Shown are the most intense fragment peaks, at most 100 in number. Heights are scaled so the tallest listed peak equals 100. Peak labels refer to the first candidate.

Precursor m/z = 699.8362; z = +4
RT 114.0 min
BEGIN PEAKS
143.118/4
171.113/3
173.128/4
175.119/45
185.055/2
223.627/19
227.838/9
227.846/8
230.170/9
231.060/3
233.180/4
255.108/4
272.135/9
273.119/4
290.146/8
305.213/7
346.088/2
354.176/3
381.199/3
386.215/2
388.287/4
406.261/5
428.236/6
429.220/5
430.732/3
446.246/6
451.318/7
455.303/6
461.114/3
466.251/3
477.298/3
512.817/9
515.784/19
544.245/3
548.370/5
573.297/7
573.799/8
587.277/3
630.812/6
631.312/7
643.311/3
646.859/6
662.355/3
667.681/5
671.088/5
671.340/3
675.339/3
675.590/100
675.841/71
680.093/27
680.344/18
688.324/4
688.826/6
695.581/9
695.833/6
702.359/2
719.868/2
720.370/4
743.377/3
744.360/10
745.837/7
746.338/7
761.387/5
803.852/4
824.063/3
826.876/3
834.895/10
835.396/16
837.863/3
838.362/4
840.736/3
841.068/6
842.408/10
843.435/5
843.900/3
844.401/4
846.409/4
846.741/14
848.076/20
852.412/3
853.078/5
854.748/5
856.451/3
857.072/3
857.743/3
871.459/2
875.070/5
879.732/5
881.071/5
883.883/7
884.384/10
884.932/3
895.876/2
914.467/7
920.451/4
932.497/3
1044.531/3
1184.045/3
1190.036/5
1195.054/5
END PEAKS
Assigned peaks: 175.119 (y1); 223.627 (y3(2+)); 272.135 (y2-18); 273.119 (y2-17); 290.146 (y2); 305.213 (cleaved tag); 346.088 (internal-DDD); 381.199 (y6(2+)); 406.261 (b1); 428.236 (y3-18); 429.220 (y3-17); 430.732 (y7(2+)); 446.246 (y3); 455.303 (b3(2+)); 461.114 (internal-DDDD); 466.251 (y8(2+)); 477.298 (b2); 512.817 (b4(2+)); 515.784 (y9(2+)); 544.245 (y4-17); 573.297 (y10(2+)); 573.799 (y10(2+) iso1); 630.812 (y11(2+)); 631.312 (y11(2+) iso1); 643.311 (y5-17); 662.355 (b7-98(2+)); 675.339 (precursor-98(4+)); 688.324 (y12(2+)); 688.826 (y12(2+) iso1); 695.581 (precursor-17(4+)); 695.833 (precursor-17(4+) iso1); 719.868 (b8-98(2+)); 720.370 (b8-98(2+) iso1); 743.377 (y6-18); 744.360 (y6-17); 745.837 (y13(2+)); 746.338 (y13(2+) iso1); 761.387 (y6); 834.895 (b10-98(2+)); 835.396 (b10-98(2+) iso1); 837.863 (y15-98(2+)); 838.362 (y15-98(2+) iso1); 843.435 (y7-17); 883.883 (b10(2+)); 884.384 (b10(2+) iso1); 914.467 (y8-17)
Assignment: [+304.2071]-TAK[+304.2071]DS[+79.9663]DDDDDVAVTVDRDR, confident
Modified residues: a TMTpro tag on the N-terminus, a TMTpro tag on K3 and phosphorylation on S5 | Monoisotopic mass: 2795.3108 Da | Error: +1.8 ppm | Matched intensity: 42% | Cleavages seen: 15 of 18 | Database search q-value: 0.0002 | Protein: Syntaxin-1A (STX1A, Q16623) | Taxon: Homo sapiens | Precursor neutral mass: 2795.316 Da

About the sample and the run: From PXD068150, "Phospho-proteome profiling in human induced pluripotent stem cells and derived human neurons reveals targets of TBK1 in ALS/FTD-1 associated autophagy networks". Sample species: Homo sapiens. Sample conditions: method: TMTpro 18-plex, Orbitrap HCD MS2. Digestion protease: trypsin. Fragmentation type: HCD.